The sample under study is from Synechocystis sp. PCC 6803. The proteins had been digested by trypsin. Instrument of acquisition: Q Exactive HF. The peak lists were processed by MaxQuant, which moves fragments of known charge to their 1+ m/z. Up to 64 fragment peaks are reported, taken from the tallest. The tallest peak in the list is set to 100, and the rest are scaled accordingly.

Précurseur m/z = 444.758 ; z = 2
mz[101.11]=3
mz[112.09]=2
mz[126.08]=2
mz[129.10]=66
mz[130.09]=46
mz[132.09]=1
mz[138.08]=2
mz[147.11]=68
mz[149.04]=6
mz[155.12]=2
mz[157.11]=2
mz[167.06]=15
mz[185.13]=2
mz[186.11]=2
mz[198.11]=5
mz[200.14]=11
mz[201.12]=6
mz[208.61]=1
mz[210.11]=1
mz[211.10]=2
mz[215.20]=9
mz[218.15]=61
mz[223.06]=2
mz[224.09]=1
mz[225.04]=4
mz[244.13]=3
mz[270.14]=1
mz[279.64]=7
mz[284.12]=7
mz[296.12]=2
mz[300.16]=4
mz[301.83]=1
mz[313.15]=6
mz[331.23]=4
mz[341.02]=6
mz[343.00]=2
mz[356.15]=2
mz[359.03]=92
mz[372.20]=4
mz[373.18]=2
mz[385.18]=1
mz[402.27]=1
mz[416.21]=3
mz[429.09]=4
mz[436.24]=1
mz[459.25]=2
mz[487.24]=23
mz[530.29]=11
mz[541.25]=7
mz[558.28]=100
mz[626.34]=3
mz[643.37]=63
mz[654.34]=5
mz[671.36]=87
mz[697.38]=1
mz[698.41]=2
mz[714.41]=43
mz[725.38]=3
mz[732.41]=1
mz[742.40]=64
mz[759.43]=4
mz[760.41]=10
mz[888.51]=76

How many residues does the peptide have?
Its length is 8 residues.

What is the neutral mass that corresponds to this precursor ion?
In daltons, 887.501, from (m/z − 1.00728) × 2.

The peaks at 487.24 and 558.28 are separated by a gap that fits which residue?
Spacing 71.04 -> alanine (A), residue mass 71.04.

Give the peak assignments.
b5 at 558.28; b6 at 671.36; precursor at 888.51; y1 at 147.11; y1-18 at 129.10; b7 at 742.40; a6 at 643.37; y2 at 218.15; y1-17 at 130.09; a7 at 714.41; b4 at 487.24; y2-18 at 200.14; a5 at 530.29; b5^2 at 279.64; b5-17 at 541.25; y2-17 at 201.12; b6-17 at 654.34; y3 at 331.23; imm. K at 101.11; b7-17 at 725.38; b3 at 416.21; b4^2 at 244.13; a4 at 459.25; internal AI at 185.13; imm. R-17 at 112.09; precursor-17^2 at 436.24; y7 at 732.41; y4 at 402.27; b2-18 at 270.14

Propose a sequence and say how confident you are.
RMQAAIAK, almost certain

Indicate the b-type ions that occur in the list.
b3, b4, b5, b6 and b7.